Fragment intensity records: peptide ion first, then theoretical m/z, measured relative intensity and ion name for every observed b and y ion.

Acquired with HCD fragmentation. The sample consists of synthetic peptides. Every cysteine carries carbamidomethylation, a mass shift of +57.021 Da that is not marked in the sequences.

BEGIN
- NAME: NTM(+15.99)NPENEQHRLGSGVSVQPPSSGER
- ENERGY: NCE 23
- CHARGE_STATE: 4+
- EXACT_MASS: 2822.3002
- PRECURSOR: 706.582
316.654; 6 [y6^2]
365.180; 76 [y7^2]
429.209; 2 [y8^2]
535.247; 2 [y5]
623.283; 6 [b17^3]
632.300; 18 [y6]
656.306; 6 [b18^3]
698.992; 24 [b19^3]
729.353; 100 [y7]
731.343; 8 [b20^3]
841.371; 2 [b15^2]
857.411; 6 [y8]
890.905; 6 [b16^2]
934.421; 20 [b17^2]
983.955; 24 [b18^2]
1047.985; 40 [b19^2]
END

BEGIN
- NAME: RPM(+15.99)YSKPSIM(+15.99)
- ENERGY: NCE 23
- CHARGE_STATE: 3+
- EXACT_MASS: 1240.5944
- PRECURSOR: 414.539
166.053; 100 [y1]
201.102; 11 [b3^2]
254.161; 32 [b2]
279.137; 5 [y2]
282.634; 1 [b4^2]
326.150; 4 [b5^2]
390.197; 2 [b6^2]
401.197; 24 [b3]
421.210; 2 [y7^2]
438.723; 3 [b7^2]
463.222; 19 [y4]
482.239; 17 [b8^2]
494.728; 7 [y8^2]
538.781; 88 [b9^2]
564.260; 13 [b4]
591.317; 18 [y5]
651.292; 17 [b5]
678.349; 21 [y6]
779.387; 11 [b6]
841.412; 7 [y7]
END

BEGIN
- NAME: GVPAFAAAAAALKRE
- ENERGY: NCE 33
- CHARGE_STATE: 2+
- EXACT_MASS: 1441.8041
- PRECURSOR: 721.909
157.097; 2 [b2]
254.150; 5 [b3]
304.162; 4 [y2]
325.187; 4 [b4]
432.257; 3 [y3]
450.767; 2 [y9^2]
472.255; 4 [b5]
486.285; 3 [y10^2]
543.293; 3 [b6]
545.341; 5 [y4]
559.819; 14 [y11^2]
570.332; 4 [b13^2]
595.338; 5 [y12^2]
614.330; 2 [b7]
616.378; 10 [y5]
643.864; 100 [y13^2]
687.415; 16 [y6]
758.452; 23 [y7]
829.489; 29 [y8]
900.526; 32 [y9]
971.563; 28 [y10]
1118.632; 18 [y11]
1189.669; 7 [y12]
1286.722; 7 [y13]
END

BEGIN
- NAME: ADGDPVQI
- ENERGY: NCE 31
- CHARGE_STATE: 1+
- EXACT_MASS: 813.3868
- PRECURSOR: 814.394
187.071; 12 [b2]
244.093; 6 [b3]
260.160; 57 [y2]
359.120; 57 [b4]
456.173; 44 [b5]
456.282; 87 [y4]
555.241; 100 [b6]
683.299; 40 [b7]
END

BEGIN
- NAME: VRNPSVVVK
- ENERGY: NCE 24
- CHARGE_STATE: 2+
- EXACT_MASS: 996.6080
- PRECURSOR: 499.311
147.113; 66 [y1]
246.181; 59 [y2]
256.177; 5 [b2]
277.656; 1 [b5^2]
327.190; 8 [b6^2]
345.250; 14 [y3]
370.220; 7 [b3]
376.724; 39 [b7^2]
426.259; 14 [b8^2]
449.777; 6 [y8^2]
554.305; 5 [b5]
628.403; 8 [y6]
653.373; 43 [b6]
742.446; 8 [y7]
752.441; 100 [b7]
851.510; 77 [b8]
END

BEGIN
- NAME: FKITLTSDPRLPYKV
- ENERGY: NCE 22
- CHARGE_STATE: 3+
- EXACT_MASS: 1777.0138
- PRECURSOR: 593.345
276.171; 9 [b2]
389.255; 2 [b3]
436.771; 100 [y7^2]
588.325; 4 [y10^2]
695.390; 9 [y12^2]
751.932; 22 [y13^2]
766.927; 6 [b13^2]
906.493; 31 [b8]
END

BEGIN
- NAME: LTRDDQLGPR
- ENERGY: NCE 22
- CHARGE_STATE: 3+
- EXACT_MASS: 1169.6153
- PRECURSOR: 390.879
165.100; 3 [y3^2]
175.119; 5 [y1]
215.139; 3 [b2]
221.642; 5 [y4^2]
272.172; 16 [y2]
301.151; 7 [b5^2]
329.193; 100 [y3]
365.180; 17 [b6^2]
421.722; 2 [b7^2]
442.277; 41 [y4]
478.749; 15 [y8^2]
486.267; 2 [b4]
529.273; 64 [y9^2]
570.336; 3 [y5]
601.294; 11 [b5]
729.353; 52 [b6]
842.437; 1 [b7]
END